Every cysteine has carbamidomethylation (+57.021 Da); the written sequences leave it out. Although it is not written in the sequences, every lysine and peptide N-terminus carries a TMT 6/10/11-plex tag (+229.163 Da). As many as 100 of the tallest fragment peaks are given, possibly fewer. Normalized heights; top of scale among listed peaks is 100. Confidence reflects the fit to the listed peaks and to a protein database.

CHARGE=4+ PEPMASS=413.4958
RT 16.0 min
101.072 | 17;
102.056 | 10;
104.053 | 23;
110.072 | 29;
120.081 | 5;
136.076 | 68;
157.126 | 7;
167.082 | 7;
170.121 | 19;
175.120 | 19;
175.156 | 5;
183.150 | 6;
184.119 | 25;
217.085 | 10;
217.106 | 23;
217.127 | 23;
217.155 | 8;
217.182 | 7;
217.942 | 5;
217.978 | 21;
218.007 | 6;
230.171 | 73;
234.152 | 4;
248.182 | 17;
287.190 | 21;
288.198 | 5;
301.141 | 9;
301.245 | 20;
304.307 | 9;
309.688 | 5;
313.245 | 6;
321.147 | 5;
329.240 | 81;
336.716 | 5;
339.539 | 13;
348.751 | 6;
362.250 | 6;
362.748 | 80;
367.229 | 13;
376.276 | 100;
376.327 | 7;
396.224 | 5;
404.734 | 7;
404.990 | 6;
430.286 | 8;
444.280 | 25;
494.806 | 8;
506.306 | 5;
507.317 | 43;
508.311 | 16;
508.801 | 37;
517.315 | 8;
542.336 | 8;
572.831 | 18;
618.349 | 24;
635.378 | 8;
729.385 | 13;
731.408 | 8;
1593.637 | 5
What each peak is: 376.276 y1 +K; 507.317 y2 +M; 635.378 y3 +Q; 367.229 b1 +H; 184.119 b1(2+); 362.748 b2(2+) +K; 444.280 b3(2+) +Y; 508.801 b4(2+) +E; 339.539 b4(3+); 572.831 b5(2+) +Q; 618.349 y3-NH3; 101.072 Q immonium; 102.056 E immonium; 104.053 M immonium; 110.072 H immonium; 136.076 Y immonium; 230.171 intact tag
Best match: HKYEQMK, 99%
PTMs: only the fixed ones; Chemical formula: C66[13C]12H126N15[15N]3O18S; Theoretical neutral mass: 1649.9532 Da; Precursor mass error: +0.6 ppm; Bond coverage: 6 of 6; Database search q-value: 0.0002; Residues the ladder does not order: none

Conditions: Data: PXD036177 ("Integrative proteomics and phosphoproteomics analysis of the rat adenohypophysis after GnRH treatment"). The material is from Rattus norvegicus. Conditions of this sample: material: adenohypophysis; multiplexed conditions: negative control and GnRH (gonadorelin) treated. The peptides result from digestion with trypsin. Measured on Q Exactive HF (HCD).